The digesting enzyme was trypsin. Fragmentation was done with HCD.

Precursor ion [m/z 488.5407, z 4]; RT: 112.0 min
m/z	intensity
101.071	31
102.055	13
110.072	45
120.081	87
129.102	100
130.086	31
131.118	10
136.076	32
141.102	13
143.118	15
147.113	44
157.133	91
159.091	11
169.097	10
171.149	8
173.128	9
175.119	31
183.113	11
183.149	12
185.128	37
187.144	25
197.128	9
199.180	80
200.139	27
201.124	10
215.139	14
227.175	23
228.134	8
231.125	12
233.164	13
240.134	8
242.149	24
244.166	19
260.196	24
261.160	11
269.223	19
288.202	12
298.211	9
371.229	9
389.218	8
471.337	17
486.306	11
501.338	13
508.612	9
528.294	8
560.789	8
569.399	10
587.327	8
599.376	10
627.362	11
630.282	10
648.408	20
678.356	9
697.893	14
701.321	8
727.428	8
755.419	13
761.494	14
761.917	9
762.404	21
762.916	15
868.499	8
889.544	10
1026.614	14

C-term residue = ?
It is lysine (K).

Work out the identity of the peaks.
immonium Q (101.071); immonium E (102.055); immonium H (110.072); immonium F (120.081); y1-H2O (129.102); y1-NH3 (130.086); y1 (147.113); a2 (199.180); b2 (227.175); y2 (260.196); b3 (298.211); y3-NH3 (371.229); QLF internal (389.218); y4 (501.338); y5 (648.408); y11-H2O 2+ (697.893); y6 (761.494); y12-H2O 2+ (761.917); y12-NH3 2+ (762.404); y7 (889.544); y8 (1026.614)

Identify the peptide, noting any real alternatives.
LLALQEEKHQLFLQLK
P(correct): 0.99